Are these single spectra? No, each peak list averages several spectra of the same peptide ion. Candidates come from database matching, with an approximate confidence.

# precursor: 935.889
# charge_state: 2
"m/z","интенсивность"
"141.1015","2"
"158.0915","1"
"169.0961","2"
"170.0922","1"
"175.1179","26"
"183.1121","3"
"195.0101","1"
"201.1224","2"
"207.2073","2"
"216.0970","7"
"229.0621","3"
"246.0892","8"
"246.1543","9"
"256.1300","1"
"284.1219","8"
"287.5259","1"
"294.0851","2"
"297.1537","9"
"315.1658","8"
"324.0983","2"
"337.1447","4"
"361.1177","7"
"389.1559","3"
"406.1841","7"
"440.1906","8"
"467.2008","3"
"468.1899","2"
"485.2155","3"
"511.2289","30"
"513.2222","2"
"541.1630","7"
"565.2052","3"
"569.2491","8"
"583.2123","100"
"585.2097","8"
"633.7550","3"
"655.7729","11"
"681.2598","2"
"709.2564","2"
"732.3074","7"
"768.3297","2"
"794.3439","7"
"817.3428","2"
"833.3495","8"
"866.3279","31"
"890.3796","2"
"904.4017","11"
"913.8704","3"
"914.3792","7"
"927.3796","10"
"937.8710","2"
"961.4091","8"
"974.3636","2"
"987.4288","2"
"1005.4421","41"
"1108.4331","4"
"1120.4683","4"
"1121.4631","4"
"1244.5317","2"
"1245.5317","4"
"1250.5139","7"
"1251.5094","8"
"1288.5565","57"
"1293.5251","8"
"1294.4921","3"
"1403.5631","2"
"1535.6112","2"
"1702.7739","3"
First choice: VTNMDPADTATYYC(+57.02)AR with a sodium ion in place of a proton (+21.982 Da) (unlocalised)
Estimated probability: 0.99
Peaks accounted for: {"int(PA-CO)": 141.10, "y1-NH3": 158.09, "int(PA)": 169.10, "y1": 175.12, "int(TN)": 216.10, "int(NM)": 246.09, "y2": 246.15, "int(DPA)": 284.12, "int(YC(+57.02))": 324.10, "b3": 337.14, "int(NMD)": 361.12, "y3-NH3": 389.16, "y3": 406.18, "a4": 440.19, "b4": 468.19, "b5-H2O": 565.21, "y4": 569.25, "b5": 583.21, "y5": 732.31, "y6": 833.35, "b8": 866.33, "y7": 904.40, "precursor-NH3 2+": 927.38, "y8-H2O": 987.43, "y8": 1005.44, "y9": 1120.47, "b11-H2O": 1121.46, "y11": 1288.56, "y12": 1403.56}

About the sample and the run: Fragmentation by HCD.